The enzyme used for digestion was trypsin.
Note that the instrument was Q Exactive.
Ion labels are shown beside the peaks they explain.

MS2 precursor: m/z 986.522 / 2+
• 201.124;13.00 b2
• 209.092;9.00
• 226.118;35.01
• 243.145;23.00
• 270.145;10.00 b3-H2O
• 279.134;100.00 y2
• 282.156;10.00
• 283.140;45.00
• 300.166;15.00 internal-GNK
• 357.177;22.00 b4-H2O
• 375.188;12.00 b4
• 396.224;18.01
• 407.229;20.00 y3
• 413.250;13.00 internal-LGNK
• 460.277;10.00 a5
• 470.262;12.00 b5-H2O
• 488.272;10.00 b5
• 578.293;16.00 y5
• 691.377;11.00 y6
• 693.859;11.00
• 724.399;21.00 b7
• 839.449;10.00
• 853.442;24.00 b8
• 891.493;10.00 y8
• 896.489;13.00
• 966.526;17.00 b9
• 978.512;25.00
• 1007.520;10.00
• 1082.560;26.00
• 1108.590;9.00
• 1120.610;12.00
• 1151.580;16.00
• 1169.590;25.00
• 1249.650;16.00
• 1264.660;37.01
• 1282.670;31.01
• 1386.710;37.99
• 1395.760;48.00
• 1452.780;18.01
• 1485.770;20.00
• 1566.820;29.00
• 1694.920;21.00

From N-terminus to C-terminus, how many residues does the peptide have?
It contains 18 residues.

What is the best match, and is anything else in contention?
LSSSIVHEIDSILGNKPY
Match probability: 99%
Also possible: none in contention